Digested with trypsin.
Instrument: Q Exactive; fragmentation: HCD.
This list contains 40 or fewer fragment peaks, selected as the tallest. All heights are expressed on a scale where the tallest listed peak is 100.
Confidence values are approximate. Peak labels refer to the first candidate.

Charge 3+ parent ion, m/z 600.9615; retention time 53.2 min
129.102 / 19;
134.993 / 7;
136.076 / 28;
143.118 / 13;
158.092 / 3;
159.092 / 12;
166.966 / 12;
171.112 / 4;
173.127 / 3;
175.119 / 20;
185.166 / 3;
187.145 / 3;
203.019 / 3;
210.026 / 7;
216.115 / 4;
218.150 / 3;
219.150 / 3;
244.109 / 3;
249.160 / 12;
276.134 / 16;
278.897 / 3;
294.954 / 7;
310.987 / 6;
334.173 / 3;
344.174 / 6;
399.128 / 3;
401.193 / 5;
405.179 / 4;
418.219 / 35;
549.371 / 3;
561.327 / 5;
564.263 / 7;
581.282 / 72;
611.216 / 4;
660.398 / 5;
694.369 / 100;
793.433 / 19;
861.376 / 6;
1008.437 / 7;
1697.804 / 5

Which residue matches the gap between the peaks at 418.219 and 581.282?
The spacing of 163.063 matches tyrosine (Y), whose residue mass is 163.063.

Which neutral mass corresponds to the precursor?
1799.863 Da, calculated as (m/z − 1.00728) × 3.

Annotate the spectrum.
| m/z | ion |
|---|---|
| 136.08 | Y immonium |
| 143.12 | a2+ |
| 158.09 | y1-NH3+ |
| 159.09 | W immonium |
| 171.11 | b2+ |
| 175.12 | y1+ |
| 216.12 | int(GW-CO) |
| 244.11 | int(GW) |
| 276.13 | int(FQ) |
| 334.17 | int(IYG) |
| 344.17 | y2-NH3+ |
| 401.19 | y3-NH3+ |
| 405.18 | int(FQE) |
| 418.22 | y3+ |
| 564.26 | y4-NH3+ |
| 581.28 | y4+ |
| 694.37 | y5+ |
| 793.43 | y6+ |
| 861.38 | b8+ |
| 1008.44 | b9+ |

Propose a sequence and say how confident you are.
AVFQEDGNFVIYGWR (high, 99%)

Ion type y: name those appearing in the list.
y1, y3, y4, y5 and y6.

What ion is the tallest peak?
The peak at m/z 694.369 is assigned to y5+, which represents the last 5 residues (IYGWR), charge 1+.

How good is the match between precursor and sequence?
The theoretical m/z is 600.9616, which gives an error of -0.2 ppm.

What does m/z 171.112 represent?
It is b2+ at m/z 171.112: the first 2 residues (AV), charge 1+.